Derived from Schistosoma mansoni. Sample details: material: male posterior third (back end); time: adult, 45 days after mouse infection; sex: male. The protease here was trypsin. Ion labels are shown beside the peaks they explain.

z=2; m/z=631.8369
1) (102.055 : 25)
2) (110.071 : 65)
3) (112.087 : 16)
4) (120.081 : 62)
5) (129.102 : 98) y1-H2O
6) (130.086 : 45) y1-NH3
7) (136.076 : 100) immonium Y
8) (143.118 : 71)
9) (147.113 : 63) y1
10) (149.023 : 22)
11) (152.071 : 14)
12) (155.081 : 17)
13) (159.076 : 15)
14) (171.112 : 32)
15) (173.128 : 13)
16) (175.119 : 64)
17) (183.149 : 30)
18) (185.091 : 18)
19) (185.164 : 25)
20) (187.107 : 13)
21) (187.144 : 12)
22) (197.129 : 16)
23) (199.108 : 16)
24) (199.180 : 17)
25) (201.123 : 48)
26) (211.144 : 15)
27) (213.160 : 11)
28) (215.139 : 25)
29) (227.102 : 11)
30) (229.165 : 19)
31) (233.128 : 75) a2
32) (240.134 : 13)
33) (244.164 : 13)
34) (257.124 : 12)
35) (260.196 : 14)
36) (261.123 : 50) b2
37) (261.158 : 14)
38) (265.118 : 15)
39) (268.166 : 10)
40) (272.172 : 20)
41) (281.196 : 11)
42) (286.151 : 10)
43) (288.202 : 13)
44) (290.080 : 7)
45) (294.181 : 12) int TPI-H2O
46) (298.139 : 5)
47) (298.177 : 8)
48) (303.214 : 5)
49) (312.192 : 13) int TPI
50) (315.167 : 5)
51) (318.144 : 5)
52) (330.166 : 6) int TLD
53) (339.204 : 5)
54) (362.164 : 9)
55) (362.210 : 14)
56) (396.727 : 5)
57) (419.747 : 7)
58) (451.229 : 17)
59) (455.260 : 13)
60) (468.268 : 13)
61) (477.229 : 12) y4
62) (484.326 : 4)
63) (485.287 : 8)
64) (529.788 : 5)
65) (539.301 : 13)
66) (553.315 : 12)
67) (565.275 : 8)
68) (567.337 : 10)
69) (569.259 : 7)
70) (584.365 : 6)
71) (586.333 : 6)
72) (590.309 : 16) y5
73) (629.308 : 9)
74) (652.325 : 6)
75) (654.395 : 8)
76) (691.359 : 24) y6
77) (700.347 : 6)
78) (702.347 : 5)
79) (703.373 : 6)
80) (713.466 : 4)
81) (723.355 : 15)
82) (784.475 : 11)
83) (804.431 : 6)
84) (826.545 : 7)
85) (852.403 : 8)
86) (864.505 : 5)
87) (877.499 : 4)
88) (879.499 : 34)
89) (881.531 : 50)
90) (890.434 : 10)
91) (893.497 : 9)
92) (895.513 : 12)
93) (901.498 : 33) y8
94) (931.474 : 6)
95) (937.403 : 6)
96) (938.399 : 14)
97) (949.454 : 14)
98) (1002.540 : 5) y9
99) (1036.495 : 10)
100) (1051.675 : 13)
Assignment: PYTPITLDSQK
Conf.: 0.99
Modifications: none
Molecular formula: C57H91N13O19
Monoisotopic mass: 1261.6554 Da
Share of listed intensity explained: 30%
Cleavages seen: 6 of 10
Protein: NADH-cytochrome b5 reductase (G4LXR9)
Residues: 96-106
Neutral mass: 1261.659 Da